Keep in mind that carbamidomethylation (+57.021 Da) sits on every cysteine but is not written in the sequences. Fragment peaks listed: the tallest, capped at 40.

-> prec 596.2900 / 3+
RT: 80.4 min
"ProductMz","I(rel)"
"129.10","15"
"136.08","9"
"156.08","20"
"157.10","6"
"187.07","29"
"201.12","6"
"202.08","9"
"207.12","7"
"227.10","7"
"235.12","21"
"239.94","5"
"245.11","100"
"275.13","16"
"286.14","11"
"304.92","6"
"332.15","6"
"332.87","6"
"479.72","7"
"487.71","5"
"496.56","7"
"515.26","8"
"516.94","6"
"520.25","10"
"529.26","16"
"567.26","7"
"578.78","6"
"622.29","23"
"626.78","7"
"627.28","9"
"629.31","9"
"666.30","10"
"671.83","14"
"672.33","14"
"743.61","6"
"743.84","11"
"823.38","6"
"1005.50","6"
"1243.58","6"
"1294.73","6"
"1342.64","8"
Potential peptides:
1. DAVPHPRFYCVLSPE: 0.99
PTMs: only the fixed ones
Formula: C81H119N21O23S
Precursor mass error: -1.5 ppm
Intensity explained: 56%
Bonds covered: 7 of 14
Neutral mass: 1785.848 Da
Cleavage: one end was not made by the enzyme
Residues whose order the peaks leave open: D1-A2, P4-H5, P6-C10, P14-E15
Interpreted peaks: 136.08 is immonium Y | 187.07 is b2+ | 201.12 is int LS | 207.12 is int PH-CO | 227.10 is y2-H2O+ | 235.12 is int PH | 245.11 is y2+ | 286.14 is b3+ | 332.15 is y3+ | 520.25 is b5+ | 622.29 is b10++ | 671.83 is b11++ | 672.33 is b11++ M+1 | 1243.58 is b10+ | 1342.64 is b11+

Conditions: Proteolysis was carried out with Asp-N. Spectra from Orbitrap Exploris 480, fragmentation method HCD.